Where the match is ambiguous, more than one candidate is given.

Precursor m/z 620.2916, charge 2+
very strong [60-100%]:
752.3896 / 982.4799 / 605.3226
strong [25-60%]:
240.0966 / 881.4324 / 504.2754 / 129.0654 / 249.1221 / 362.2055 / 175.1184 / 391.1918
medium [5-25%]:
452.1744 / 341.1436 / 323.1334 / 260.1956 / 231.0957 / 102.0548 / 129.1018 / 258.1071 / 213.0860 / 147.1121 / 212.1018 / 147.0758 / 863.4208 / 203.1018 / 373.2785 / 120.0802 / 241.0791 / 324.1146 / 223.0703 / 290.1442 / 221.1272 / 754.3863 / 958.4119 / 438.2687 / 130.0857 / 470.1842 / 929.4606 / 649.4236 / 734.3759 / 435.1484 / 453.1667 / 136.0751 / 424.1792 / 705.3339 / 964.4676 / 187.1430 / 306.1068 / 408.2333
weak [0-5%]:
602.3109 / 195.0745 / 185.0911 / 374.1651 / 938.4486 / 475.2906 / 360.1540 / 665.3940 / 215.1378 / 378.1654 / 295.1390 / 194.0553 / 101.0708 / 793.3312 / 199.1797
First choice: EQTEFTLTDR
Chance of being right: 0.90
Share of listed intensity explained: 69% | Backbone bonds with an ion: 8 of 9 | Protein: Retropepsin-like aspartic endopeptidase domain-containing protein (VC_A0514, Q9KM74)
Fragment ions: 752.3896 (y6) | 982.4799 (y8) | 605.3226 (y5) | 240.0966 (b2-H2O) | 881.4324 (y7) | 504.2754 (y4) | 249.1221 (int(FT)) | 362.2055 (int(FTL)) | 175.1184 (y1) | 391.1918 (y3) | 341.1436 (b3-H2O) | 231.0957 (int(TE)) | 102.0548 (a1) | 258.1071 (b2) | 213.0860 (int(TE-H2O)) | 863.4208 (y7-H2O) | 203.1018 (int(TE-CO)) | 120.0802 (F immonium) | 241.0791 (b2-NH3) | 290.1442 (y2) | 221.1272 (int(FT-CO)) | 470.1842 (b4-H2O) | 734.3759 (y6-H2O) | 964.4676 (y8-H2O) | 187.1430 (int(TL-CO)) | 374.1651 (y3-NH3) | 360.1540 (int(TEF-H2O)) | 215.1378 (int(TL)) | 378.1654 (int(TEF)) | 101.0708 (Q immonium)

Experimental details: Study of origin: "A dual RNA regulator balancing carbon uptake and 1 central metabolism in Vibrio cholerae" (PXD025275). Sample organism: Vibrio cholerae O1 biovar El Tor str. N16961. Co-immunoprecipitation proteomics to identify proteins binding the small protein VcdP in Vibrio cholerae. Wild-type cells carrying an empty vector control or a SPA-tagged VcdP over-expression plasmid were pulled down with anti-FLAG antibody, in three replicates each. Sample conditions: material: cell lysate immunoprecipitate; genotype: wild type with SPA-tagged vcdP over-expression plasmid; treatment: anti-FLAG pull-down; medium: LB; time: mid-log phase. Digestion protease: trypsin. Acquisition details: instrument Q Exactive Plus, fragmentation HCD.